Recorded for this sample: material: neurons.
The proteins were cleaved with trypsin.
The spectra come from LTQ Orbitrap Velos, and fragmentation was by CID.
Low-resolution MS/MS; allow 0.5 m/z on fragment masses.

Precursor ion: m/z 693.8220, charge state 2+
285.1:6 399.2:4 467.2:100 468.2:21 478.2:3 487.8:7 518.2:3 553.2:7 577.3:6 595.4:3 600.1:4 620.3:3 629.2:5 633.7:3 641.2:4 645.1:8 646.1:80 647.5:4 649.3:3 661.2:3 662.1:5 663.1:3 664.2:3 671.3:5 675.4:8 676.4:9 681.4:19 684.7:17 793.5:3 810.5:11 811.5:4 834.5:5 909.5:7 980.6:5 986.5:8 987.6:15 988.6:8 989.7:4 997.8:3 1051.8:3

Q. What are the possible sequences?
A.
1. GMFAAVEGAYENK	99%

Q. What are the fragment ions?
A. y6 = 681.4, prec-H2O++ = 684.7, y7 = 810.5, y4 = 553.2, y8 = 909.5, b6 = 577.3, b9 = 834.5, y9 = 980.6, y7 iso1 = 811.5, b5 = 478.2, y7-NH3 = 793.5

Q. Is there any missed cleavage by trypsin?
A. No, none.

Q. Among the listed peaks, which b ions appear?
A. b5, b6 and b9.

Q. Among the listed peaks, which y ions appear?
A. y4, y6, y7, y8 and y9.